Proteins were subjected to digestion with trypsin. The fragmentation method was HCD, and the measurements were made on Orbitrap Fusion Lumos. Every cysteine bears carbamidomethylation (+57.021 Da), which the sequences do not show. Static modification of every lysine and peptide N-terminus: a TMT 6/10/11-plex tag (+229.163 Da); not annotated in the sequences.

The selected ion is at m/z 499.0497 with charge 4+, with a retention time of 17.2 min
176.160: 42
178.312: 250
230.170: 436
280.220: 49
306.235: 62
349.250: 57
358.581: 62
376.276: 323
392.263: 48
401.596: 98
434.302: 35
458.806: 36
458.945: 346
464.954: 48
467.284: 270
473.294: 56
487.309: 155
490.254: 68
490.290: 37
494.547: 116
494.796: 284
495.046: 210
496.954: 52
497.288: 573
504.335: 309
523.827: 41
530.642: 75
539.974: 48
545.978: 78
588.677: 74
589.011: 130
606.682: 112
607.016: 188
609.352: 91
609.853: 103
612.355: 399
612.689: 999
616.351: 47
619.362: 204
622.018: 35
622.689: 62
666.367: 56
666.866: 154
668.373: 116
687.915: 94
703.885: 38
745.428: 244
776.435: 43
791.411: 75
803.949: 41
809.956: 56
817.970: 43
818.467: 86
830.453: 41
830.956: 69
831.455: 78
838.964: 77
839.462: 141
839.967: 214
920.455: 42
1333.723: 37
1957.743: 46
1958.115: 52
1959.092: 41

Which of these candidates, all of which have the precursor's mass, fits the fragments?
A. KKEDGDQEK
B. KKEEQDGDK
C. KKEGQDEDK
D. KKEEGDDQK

D. The b and y ions that match come to 6 for A, 7 for B, 5 for C and 13 for D.

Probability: 99%
Assigned peaks:
* 376.276 = y1
* 504.335 = y2
* 619.362 = y3
* 791.411 = y5
* 920.455 = y6
* 703.885 = y8^2
* 358.581 = b3^3
* 401.596 = b4^3
* 687.915 = b6^2
* 458.945 = b6^3
* 745.428 = b7^2
* 497.288 = b7^3
* 539.974 = b8^3
* 487.309 = y2-NH3
* 494.547 = p-H2O^4
* 494.796 = p-NH3^4
* 616.351 = internal KEE
* 230.170 = tag ion
* 495.046 = p-NH3^4 13C